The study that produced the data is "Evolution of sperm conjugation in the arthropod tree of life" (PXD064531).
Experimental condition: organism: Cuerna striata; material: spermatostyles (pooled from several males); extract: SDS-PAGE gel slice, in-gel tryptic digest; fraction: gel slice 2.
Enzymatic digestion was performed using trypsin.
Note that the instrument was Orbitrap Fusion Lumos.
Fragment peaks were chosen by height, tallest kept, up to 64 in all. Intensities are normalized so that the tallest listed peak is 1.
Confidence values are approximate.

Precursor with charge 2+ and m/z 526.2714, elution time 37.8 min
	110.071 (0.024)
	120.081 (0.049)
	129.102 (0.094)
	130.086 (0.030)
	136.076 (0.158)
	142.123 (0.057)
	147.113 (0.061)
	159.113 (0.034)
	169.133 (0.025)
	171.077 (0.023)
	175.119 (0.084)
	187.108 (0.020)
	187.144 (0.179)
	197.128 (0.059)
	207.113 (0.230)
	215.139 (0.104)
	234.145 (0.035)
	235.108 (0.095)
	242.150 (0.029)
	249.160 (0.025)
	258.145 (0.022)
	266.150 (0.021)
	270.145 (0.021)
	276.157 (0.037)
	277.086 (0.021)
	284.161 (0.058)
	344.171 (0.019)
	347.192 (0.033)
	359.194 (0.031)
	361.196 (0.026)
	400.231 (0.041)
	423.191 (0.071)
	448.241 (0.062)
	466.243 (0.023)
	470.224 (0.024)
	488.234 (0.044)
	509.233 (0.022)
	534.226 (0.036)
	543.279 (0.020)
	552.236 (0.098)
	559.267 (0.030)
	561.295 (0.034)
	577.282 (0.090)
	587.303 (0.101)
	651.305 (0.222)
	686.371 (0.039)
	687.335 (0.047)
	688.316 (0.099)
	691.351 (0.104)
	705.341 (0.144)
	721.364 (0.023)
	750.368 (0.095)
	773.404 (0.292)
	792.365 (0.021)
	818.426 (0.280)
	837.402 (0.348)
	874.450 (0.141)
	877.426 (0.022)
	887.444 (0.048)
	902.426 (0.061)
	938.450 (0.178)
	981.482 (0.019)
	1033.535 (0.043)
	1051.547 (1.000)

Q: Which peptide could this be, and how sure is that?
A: ITSVVEM(ox)EK
Certainty: 99%
Close rivals: none

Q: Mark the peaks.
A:
ion	m/z
y(1)-18	129.102
y(1)-17	130.086
y(1)	147.113
a(2)	187.144
b(2)-18	197.128
b(2)	215.139
y(2)-18	258.145
y(2)	276.157
b(3)-18	284.161
y(3)-64	359.194
y(3)	423.191
y(4)-64	488.234
y(4)-18	534.226
y(4)	552.236
y(5)-64	587.303
y(5)	651.305
y(6)-64	686.371
y(6)	750.368
y(7)-64	773.404
y(7)	837.402
y(8)-64	874.450
y(8)	938.450
Likely co-fragmented peptide: AYLQETAEK, 2+, precursor 526.77. Ions: b(2) 235.108, y(3) 347.192, y(4) 448.241, y(5) 577.282, y(6) 705.341, y(7) 818.426